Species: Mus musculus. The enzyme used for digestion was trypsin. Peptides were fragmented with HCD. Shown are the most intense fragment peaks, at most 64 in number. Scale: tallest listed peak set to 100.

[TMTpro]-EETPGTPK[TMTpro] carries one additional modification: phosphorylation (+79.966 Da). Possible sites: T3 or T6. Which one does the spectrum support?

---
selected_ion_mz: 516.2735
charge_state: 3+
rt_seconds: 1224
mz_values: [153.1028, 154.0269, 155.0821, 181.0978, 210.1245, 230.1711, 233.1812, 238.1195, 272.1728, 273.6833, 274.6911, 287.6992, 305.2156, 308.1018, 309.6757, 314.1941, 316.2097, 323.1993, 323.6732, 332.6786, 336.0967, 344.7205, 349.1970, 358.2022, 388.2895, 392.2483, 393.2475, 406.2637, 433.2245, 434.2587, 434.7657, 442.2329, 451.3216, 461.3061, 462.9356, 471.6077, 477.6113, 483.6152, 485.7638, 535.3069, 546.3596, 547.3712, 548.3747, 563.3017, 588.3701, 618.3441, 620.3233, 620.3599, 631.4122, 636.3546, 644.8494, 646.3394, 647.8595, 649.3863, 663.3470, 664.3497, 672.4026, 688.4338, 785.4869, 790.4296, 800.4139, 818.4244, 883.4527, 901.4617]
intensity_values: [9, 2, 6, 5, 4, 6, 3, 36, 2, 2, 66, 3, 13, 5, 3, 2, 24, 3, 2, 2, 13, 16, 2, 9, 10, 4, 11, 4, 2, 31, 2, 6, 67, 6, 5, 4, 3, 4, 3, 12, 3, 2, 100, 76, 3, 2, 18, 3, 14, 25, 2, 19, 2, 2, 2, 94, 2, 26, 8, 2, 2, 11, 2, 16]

It is T6, and not T3, that fits y5²⁺ at 442.2329, b3 at 664.3497 and b5 at 818.4244. The modification is placed on T6, which gives [TMTpro]-EETPGT[Phospho]PK[TMTpro].

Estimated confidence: 99%
What each peak is:
451.3216,y1
548.3747,y2
274.6911,y2²⁺
442.2329,y5²⁺
434.2587,b1
563.3017,b2
664.3497,b3
818.4244,b5
631.4122,y3-H3PO4
316.2097,y3-H3PO4²⁺
688.4338,y4-H3PO4
344.7205,y4-H3PO4²⁺
785.4869,y5-H3PO4
393.2475,y5-H3PO4²⁺
646.3394,b3-H2O
800.4139,b5-H2O
901.4617,b6-H3PO4
406.2637,a1
535.3069,a2
636.3546,a3
790.4296,a5
483.6152,parent-H3PO4³⁺
155.0821,internal PG
336.0967,internal PGT[Phospho]
305.2156,cleaved tag